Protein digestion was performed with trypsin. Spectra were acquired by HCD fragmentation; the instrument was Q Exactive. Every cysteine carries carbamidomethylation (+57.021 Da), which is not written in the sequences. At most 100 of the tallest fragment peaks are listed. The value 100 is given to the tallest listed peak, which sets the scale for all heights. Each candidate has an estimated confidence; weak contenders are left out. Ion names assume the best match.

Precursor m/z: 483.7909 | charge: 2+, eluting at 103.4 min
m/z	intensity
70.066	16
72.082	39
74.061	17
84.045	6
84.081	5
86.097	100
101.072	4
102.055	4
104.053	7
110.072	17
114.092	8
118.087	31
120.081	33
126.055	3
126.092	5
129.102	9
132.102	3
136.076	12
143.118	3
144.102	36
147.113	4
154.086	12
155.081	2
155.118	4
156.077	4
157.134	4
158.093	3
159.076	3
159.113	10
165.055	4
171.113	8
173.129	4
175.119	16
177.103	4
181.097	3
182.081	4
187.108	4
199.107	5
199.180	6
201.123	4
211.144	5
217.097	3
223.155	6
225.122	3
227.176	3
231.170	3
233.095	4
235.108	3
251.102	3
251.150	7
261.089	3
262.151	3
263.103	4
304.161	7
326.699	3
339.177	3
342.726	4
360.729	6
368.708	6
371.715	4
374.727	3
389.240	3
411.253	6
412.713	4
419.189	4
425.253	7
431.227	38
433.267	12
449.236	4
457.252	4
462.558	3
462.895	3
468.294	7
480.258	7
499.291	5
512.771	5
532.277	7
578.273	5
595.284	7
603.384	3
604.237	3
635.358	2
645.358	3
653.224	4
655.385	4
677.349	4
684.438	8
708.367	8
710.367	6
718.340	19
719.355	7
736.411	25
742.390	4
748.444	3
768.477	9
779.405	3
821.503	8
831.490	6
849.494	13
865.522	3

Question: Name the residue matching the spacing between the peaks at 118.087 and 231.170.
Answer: Observed difference: 113.083. Matching residue: leucine or isoleucine (L/I). Residue mass: 113.084.

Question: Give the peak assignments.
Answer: y1 = 118.087, y2 = 231.170, y6 = 499.291, y7 = 655.385, y8 = 768.477, y9 = 865.522, y9^2 = 433.267, b2 = 199.107, b4 = 468.294, b8 = 736.411, b8^2 = 368.708, b9 = 849.494, b9^2 = 425.253, b2-H2O = 181.097, b9-H2O = 831.490, a1 = 74.061, a2 = 171.113, a9 = 821.503, imm P = 70.066, imm V = 72.082, imm L/I = 86.097

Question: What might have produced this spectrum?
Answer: TPLRPGGGIV
Estimated probability: 0.98

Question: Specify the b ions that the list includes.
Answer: b2, b4, b8 and b9.